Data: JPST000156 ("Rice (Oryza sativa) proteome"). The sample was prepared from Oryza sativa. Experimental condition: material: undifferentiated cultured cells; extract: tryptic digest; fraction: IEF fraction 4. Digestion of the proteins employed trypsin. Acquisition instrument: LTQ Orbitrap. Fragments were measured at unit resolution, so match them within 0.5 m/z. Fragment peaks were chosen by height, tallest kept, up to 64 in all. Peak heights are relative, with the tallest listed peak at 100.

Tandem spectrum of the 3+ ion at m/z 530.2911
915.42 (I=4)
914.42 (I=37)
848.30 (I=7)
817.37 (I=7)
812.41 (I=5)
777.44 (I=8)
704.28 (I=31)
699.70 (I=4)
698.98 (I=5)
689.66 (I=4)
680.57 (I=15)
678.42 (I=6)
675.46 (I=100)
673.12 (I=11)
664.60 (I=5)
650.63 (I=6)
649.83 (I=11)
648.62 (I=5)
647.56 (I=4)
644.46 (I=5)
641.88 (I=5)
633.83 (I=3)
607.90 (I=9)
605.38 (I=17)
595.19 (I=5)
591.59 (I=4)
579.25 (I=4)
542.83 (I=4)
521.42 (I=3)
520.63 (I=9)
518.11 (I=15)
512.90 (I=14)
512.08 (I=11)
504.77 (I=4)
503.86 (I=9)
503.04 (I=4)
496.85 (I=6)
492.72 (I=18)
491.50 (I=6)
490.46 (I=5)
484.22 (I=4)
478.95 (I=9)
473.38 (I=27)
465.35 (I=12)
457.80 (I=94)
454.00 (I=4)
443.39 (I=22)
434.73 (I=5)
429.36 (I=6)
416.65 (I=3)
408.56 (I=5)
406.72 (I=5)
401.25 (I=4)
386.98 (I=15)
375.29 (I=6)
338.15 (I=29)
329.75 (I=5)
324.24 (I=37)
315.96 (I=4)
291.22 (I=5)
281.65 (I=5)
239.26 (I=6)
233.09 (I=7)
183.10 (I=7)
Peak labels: b6^2+ (338.15); y3 (375.29); b7^2+ (386.98); b8^2+ or b12^3+ (443.39); y8^2+ (457.80); b4 (465.35); y4-17 (473.38); b9^2+ (492.72); y5 (605.38); b11^2+ (607.90); b12^2+ (664.60); b6 (675.46); y6 (704.28); y7 (817.37); y8 (914.42); y8 13C (915.42)
Likeliest peptide: RNHGPIPIVDDLSR
Estimated confidence: 99%
Other candidates: none
Formula: C68H113N23O21; From protein: Sulfite oxidase (Os08g0530400, Q6ZI98); Location: 51-64; Stretches of unproven order: R1-G4, P5-I6, S13-R14